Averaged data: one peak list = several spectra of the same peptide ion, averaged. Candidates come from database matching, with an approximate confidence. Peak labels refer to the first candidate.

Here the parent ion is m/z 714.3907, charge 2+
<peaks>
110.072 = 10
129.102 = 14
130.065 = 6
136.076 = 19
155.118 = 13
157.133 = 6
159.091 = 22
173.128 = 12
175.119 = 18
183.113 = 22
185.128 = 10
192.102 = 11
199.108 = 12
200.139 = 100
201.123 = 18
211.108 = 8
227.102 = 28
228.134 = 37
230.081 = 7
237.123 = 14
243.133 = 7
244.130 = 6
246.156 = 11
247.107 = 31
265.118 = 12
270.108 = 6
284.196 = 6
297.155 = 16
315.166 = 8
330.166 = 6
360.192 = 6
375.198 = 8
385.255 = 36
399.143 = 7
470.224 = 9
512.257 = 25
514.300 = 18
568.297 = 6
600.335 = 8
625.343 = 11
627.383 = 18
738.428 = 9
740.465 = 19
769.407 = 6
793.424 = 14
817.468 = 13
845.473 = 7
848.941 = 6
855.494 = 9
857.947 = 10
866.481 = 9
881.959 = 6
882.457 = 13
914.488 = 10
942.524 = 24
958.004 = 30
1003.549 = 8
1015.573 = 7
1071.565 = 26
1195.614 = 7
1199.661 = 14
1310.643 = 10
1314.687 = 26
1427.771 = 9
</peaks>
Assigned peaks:
175.119	y1
201.123	a2
211.108	b2-H2O
385.255	y3
514.300	y4
600.335	y10(2+)
627.383	y5
740.465	y6
855.494	y7
914.488	b8
942.524	y8
1071.565	y9
1199.661	y10
1314.687	y11
1427.771	p
Best match: IDKESDLLEPLR (firm)
Modifications: none | Molecular formula: C62H106N16O22 | Calculated mass: 1426.7668 Da | Explained intensity: 28% | Protein's organism: Escherichia coli | Order taken from the database: P10-L11

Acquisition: Biological source: Escherichia coli. Precursor fragmentation: HCD.